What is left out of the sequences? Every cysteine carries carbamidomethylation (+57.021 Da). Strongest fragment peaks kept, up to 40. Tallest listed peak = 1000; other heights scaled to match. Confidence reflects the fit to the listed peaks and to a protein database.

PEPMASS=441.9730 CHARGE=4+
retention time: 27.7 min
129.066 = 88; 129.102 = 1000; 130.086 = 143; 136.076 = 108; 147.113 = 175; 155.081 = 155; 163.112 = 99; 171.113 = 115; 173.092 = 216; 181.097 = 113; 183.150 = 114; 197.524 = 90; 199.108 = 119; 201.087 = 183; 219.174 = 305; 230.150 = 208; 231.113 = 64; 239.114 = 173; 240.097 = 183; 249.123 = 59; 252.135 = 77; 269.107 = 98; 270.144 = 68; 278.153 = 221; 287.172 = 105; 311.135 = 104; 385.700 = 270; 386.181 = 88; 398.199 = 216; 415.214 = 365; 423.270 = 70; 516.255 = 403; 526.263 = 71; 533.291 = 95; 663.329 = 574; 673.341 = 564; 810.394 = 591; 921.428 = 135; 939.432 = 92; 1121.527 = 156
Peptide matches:
1) TKPTAQQAEFFTHMK 99%
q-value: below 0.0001
Taxon: Sordaria macrospora
Measured neutral mass: 1763.863 Da
Stretches of unproven order: T1-K2, P3-A8
Peak identities:
- y1-H2O, 129.102
- y6, 810.394
- y5, 663.329
- y4, 516.255
- y3, 415.214
- y2, 278.153
- b2, 230.150
- y1, 147.113
- y9-NH3, 1121.527
- y1-NH3, 130.086
- y7-H2O, 921.428
- y7, 939.432
- int(FTH), 386.181
- int(PTA-H2O), 252.135
- int(PTAQQ), 526.263
- int(PTA), 270.144

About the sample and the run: The sample under study is from Sordaria macrospora. Conditions of this sample: strain: R19027 (wild type); genotype: wild type; genome: PRJNA391581; material: mycelium; time: 7 days; medium: BMM liquid medium; method: trypsin digestion, pH 8. Proteins were subjected to digestion with trypsin.